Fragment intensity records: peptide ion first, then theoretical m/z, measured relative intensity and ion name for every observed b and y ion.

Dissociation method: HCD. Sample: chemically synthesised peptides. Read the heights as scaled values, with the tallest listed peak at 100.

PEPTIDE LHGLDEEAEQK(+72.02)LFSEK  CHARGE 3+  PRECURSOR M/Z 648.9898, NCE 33
(1322.6223, 7%) b11
(1151.5942, 9%) y9
(1122.5062, 31%) b10
(1080.5571, 24%) y8
(994.4476, 22%) b9
(951.5146, 34%) y7
(865.4050, 54%) b8
(823.4560, 67%) y6
(819.3989, 5%) y13²⁺
(794.3679, 87%) b7
(665.3253, 52%) b6
(661.8148, 8%) b11²⁺
(640.8221, 3%) y10²⁺
(623.3399, 75%) y5
(536.2827, 46%) b5
(510.2558, 85%) y4
(476.2609, 6%) y7²⁺
(421.2558, 12%) b4
(412.2316, 5%) y6²⁺
(397.6876, 3%) b7²⁺
(363.1874, 100%) y3
(333.1663, 3%) b6²⁺
(308.1717, 20%) b3
(276.1554, 23%) y2
(251.1503, 45%) b2
(147.1128, 76%) y1

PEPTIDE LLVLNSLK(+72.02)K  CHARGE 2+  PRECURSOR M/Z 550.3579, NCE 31
(986.6245, 9%) y8
(873.5404, 47%) y7
(774.4720, 44%) y6
(753.4869, 2%) b7
(661.3879, 35%) y5
(640.4028, 1%) b6
(547.3450, 9%) y4
(460.3130, 1%) y3
(439.3279, 1%) b4
(347.2289, 26%) y2
(326.2438, 16%) b3
(274.1761, 1%) y4²⁺
(227.1754, 100%) b2
(147.1128, 32%) y1

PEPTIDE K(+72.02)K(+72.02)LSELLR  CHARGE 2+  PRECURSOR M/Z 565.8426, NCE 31
(930.5618, 32%) y7
(843.4822, 1%) b6
(730.4457, 100%) y6
(730.3981, 2%) b5
(617.3617, 54%) y5
(601.3555, 3%) b4
(530.3297, 13%) y4
(514.3235, 12%) b3
(478.7868, 1%) b7²⁺
(422.2448, 1%) b6²⁺
(401.2871, 10%) y3
(401.2395, 31%) b2
(288.2030, 10%) y2
(175.1190, 29%) y1

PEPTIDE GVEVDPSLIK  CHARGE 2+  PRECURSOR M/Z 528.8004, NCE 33
(900.5037, 43%) y8
(771.4611, 26%) y7
(672.3926, 34%) y6
(557.3657, 100%) y5
(500.2351, 1%) b5
(460.3130, 6%) y4
(385.2082, 2%) b4
(373.2809, 5%) y3
(336.7000, 6%) y6²⁺
(286.1397, 18%) b3
(279.1865, 8%) y5²⁺
(260.1969, 14%) y2
(157.0972, 57%) b2
(147.1128, 16%) y1

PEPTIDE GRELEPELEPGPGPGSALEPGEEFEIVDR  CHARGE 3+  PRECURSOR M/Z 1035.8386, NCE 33
(1915.9396, 3%) b19
(1898.9131, 2%) y18
(1801.8602, 2%) y17
(1786.8970, 1%) b18
(1744.8389, 4%) y16
(1673.8130, 1%) b17
(1647.7860, 2%) y15
(1590.7646, 3%) y14
(1515.7438, 1%) b15
(1503.7325, 8%) y13
(1432.6954, 15%) y12
(1361.6696, 10%) b13
(1319.6113, 18%) y11
(1302.6086, 3%) b25²⁺
(1207.5953, 18%) b11
(1190.5688, 100%) y10
(1150.5739, 2%) b10
(1093.5160, 11%) y9
(1053.5211, 79%) b9
(1036.4945, 6%) y8
(1026.9973, 27%) y20²⁺
(978.4709, 3%) y19²⁺
(958.4734, 2%) b19²⁺
(949.9601, 14%) y18²⁺
(924.4785, 14%) b8
(907.4520, 8%) y7
(901.4338, 2%) y17²⁺
(893.9521, 2%) b18²⁺
(872.9230, 3%) y16²⁺
(837.4101, 3%) b17²⁺
(811.3945, 15%) b7
(801.8915, 2%) b16²⁺
(778.4094, 9%) y6
(758.3755, 1%) b15²⁺
(682.3519, 2%) b6
(681.3384, 1%) b13²⁺
(631.3409, 4%) y5
(595.7880, 18%) y10²⁺
(585.2991, 26%) b5
(502.2984, 8%) y4
(456.2565, 3%) b4
(406.2009, 1%) b7²⁺
(389.2143, 4%) y3
(343.1725, 2%) b3
(290.1459, 3%) y2
(214.1299, 1%) b2
(175.1190, 14%) y1

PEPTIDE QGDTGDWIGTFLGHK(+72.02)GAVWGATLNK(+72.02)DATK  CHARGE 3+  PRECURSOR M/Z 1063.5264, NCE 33
(1897.9767, 6%) y17
(1703.8962, 14%) y15
(1521.7333, 8%) b28²⁺
(1503.7802, 48%) y14
(1446.7587, 6%) y13
(1394.2086, 8%) y25²⁺
(1375.7216, 39%) y12
(1308.1844, 9%) y23²⁺
(1276.6532, 91%) y11
(1215.1448, 22%) y22²⁺
(1158.6028, 52%) y21²⁺
(1090.5739, 100%) y10
(1079.5682, 5%) y19²⁺
(1033.5524, 23%) y9
(1006.0340, 6%) y18²⁺
(962.5153, 41%) y8
(949.4919, 14%) y17²⁺
(920.9813, 15%) y16²⁺
(907.4288, 4%) b17²⁺
(873.3737, 5%) b8
(861.4677, 18%) y7
(760.2897, 11%) b7
(748.3835, 44%) y6
(634.3406, 30%) y5
(574.2103, 10%) b6
(459.1834, 5%) b5
(434.2245, 30%) y4
(402.1619, 7%) b4
(319.1976, 27%) y3
(301.1143, 13%) b3
(248.1605, 13%) y2
(186.0873, 12%) b2
(147.1128, 23%) y1

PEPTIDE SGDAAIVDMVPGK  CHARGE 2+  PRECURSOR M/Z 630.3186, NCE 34
(1115.5765, 1%) y11
(1000.5496, 2%) y10
(929.5125, 8%) y9
(860.3818, 1%) b9
(858.4753, 11%) y8
(745.3913, 17%) y7
(729.3414, 1%) b8
(646.3229, 8%) y6
(614.3144, 1%) b7
(558.2919, 2%) y11²⁺
(531.2960, 3%) y5
(515.2460, 5%) b6
(402.1619, 20%) b5
(400.2554, 5%) y4
(331.1248, 12%) b4
(301.1870, 100%) y3
(260.0877, 32%) b3
(204.1343, 9%) y2
(147.1128, 5%) y1
(145.0608, 7%) b2

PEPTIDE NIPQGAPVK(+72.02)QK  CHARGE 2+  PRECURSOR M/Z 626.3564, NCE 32
(1024.5786, 48%) y9
(927.5258, 9%) y8
(799.4672, 51%) y7
(742.4457, 6%) y6
(671.4086, 32%) y5
(574.3559, 1%) y4
(569.3350, 3%) y10²⁺
(512.7929, 100%) y9²⁺
(489.2744, 1%) b9²⁺
(475.2875, 13%) y3
(464.2665, 3%) y8²⁺
(453.2456, 1%) b4
(371.7265, 1%) y6²⁺
(336.2080, 4%) y5²⁺
(325.1870, 3%) b3
(275.1714, 6%) y2
(228.1343, 15%) b2
(147.1128, 7%) y1

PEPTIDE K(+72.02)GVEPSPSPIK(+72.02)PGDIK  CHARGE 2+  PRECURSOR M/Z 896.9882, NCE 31
(1592.8530, 1%) y15
(1535.8315, 2%) y14
(1533.7795, 7%) b14
(1436.7632, 4%) y13
(1418.7526, 3%) b13
(1307.7206, 50%) y12
(1264.6783, 4%) b11
(1210.6677, 3%) y11
(1123.6357, 23%) y10
(1026.5830, 6%) y9
(951.4782, 1%) b9
(939.5510, 17%) y8
(854.4254, 4%) b8
(842.4982, 1%) y7
(796.9301, 1%) y15²⁺
(768.4194, 2%) y14²⁺
(767.3934, 1%) b7
(729.4141, 17%) y6
(718.8852, 1%) y13²⁺
(681.3692, 1%) b12²⁺
(670.3406, 10%) b6
(654.3639, 10%) y12²⁺
(605.8375, 1%) y11²⁺
(583.3086, 3%) b5
(562.3215, 7%) y10²⁺
(529.2980, 83%) y5
(513.7951, 1%) y9²⁺
(486.2558, 42%) b4
(470.2791, 6%) y8²⁺
(375.2238, 2%) y3
(357.2133, 100%) b3
(260.1969, 15%) y2
(258.1448, 39%) b2
(147.1128, 8%) y1

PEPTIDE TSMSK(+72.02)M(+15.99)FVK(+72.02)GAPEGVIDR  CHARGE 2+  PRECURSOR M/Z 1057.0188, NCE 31
(1706.8782, 1%) y14
(1506.7621, 8%) y13
(1425.6753, 1%) b12
(1359.7267, 22%) y12
(1328.6224, 5%) b11
(1257.5853, 1%) b10
(1212.6583, 24%) y11
(1200.5640, 6%) b9
(1113.5898, 54%) y10
(1000.4478, 7%) b8
(962.9790, 2%) y16²⁺
(913.4738, 100%) y9
(901.3794, 8%) b7
(897.4587, 3%) y15²⁺
(856.4523, 16%) y8
(785.4152, 94%) y7
(754.3110, 3%) b6
(713.3412, 1%) b12²⁺
(688.3624, 9%) y6
(559.3198, 15%) y5
(557.2986, 2%) y10²⁺
(502.2984, 1%) y4
(457.2405, 19%) y9²⁺
(407.1595, 3%) b4
(403.2299, 20%) y3
(320.1275, 3%) b3
(290.1459, 18%) y2
(189.0870, 2%) b2
(175.1190, 26%) y1

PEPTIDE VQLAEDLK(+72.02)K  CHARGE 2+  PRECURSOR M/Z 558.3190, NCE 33
(1016.5623, 4%) y8
(888.5037, 100%) y7
(775.4196, 54%) y6
(769.4091, 1%) b7
(704.3825, 20%) y5
(656.3250, 1%) b6
(575.3399, 17%) y4
(541.2980, 1%) b5
(508.7848, 1%) y8²⁺
(460.3130, 15%) y3
(444.7555, 1%) y7²⁺
(412.2554, 3%) b4
(388.2134, 1%) y6²⁺
(347.2289, 33%) y2
(341.2183, 9%) b3
(228.1343, 76%) b2
(147.1128, 10%) y1

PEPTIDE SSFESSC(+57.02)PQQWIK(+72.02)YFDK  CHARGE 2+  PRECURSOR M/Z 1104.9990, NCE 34
(1424.7208, 94%) y10
(1199.6095, 16%) y8
(1071.5509, 40%) y7
(885.4716, 37%) y6
(772.3876, 100%) y5
(712.8641, 7%) y10²⁺
(572.2715, 73%) y4
(538.2144, 10%) b5
(451.1823, 29%) b4
(409.2082, 77%) y3
(322.1397, 19%) b3
(262.1397, 45%) y2
(175.0713, 13%) b2
(147.1128, 27%) y1

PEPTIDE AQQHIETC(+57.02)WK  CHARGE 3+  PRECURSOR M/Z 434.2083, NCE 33
(973.4560, 23%) y7
(836.3971, 82%) y6
(723.3130, 100%) y5
(594.2704, 65%) y4
(493.2228, 41%) y3
(487.2317, 49%) y7²⁺
(465.2205, 10%) b4
(333.1921, 69%) y2
(328.1616, 5%) b3
(200.1030, 30%) b2
(147.1128, 71%) y1